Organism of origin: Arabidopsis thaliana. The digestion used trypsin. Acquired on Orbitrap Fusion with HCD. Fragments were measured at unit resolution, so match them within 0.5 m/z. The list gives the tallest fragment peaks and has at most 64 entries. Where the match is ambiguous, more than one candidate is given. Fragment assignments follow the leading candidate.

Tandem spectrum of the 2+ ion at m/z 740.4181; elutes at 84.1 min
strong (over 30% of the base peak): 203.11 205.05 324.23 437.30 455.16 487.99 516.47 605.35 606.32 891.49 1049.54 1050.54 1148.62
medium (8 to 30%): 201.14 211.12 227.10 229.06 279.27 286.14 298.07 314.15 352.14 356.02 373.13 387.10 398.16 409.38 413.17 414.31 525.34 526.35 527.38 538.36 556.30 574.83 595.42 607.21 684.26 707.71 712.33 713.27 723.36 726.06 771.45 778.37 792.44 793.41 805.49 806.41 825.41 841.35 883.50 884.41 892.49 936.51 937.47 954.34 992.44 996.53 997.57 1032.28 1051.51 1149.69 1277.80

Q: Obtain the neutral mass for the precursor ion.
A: It comes to 1478.822 Da, via (m/z − 1.00728) × 2.

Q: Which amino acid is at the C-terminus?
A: Leucine or isoleucine (L/I)

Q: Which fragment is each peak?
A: y2 at 203.11 | b2 at 211.12 | y3-H2O at 314.15 | b3 at 324.23 | a4 at 409.38 | y4-H2O at 413.17 | b4 at 437.30 | b7 at 792.44 | b8 at 891.49 | b8 iso1 at 892.49 | b9 at 992.44 | b10 at 1049.54 | b10 iso1 at 1050.54 | b11 at 1148.62 | b11 iso1 at 1149.69 | b12 at 1277.80

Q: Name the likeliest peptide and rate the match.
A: LPLLPEEVTGVEAL
Assignment confidence: near certain

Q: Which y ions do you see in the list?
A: y2.